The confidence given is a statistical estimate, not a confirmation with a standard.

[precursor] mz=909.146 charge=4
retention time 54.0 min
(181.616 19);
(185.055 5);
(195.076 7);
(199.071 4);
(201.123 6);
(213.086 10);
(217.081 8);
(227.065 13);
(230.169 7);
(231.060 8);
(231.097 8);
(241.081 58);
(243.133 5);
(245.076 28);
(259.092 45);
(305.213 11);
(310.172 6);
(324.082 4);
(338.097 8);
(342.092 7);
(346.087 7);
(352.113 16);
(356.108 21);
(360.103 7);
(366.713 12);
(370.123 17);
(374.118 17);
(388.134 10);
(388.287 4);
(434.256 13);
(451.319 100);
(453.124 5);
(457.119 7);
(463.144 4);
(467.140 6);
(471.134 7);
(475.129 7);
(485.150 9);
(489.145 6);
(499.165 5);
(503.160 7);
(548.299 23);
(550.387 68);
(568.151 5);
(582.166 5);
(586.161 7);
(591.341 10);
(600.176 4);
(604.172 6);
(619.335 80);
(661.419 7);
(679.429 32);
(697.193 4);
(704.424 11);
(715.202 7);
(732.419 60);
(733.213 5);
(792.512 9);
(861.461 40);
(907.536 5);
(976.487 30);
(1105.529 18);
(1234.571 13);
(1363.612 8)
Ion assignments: y1 (451.319); y2 (550.387); y3 (679.429); y4 (792.512); y5 (907.536); b1 (434.256); b2 (548.299); b3 (619.335); b4 (732.419); b5 (861.461); b6 (976.487); b7 (1105.529); b8 (1234.571); b9 (1363.612); y3-H2O (661.419); a3 (591.341); a4 (704.424); internal-ED-CO (217.081); internal-ED-H2O (227.065); internal-DD (231.060); internal-EE-CO (231.097); internal-EE-H2O (241.081); internal-IE (243.133); internal-ED (245.076); internal-EE (259.092); internal-EDD-H2O (342.092); internal-DDD (346.087); internal-EDE-H2O (356.108); internal-EDD (360.103); internal-EEE-H2O (370.123); internal-EDE (374.118); internal-EEE (388.134); internal-EDDD (475.129); internal-EEDD (489.145); internal-EDEE (503.160); tag ion (305.213)
Candidates, best first:
1. (+304.21)-ENAIEDEEEEEEEDDDEEEDDLEVK(+304.21) (confidence 0.99)
Modifications: a TMTpro tag on the N-terminus and a TMTpro tag on K25
Calculated mass: 3632.5518 Da
Bonds covered: 14 of 24
Protein: Protein disulfide-isomerase A4 (PDIA4, P13667)
Position in protein: 35-59
Organism: Homo sapiens

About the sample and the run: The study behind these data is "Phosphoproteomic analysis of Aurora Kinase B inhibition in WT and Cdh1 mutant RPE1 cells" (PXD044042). Taxon: Homo sapiens. Sample details: strain: RPE1; material: cells; tmt mix: wild type and Cdh1 mutant, barasertib and untreated. Protein cleavage by trypsin. The fragmentation method was HCD, and the measurements were made on Orbitrap Eclipse.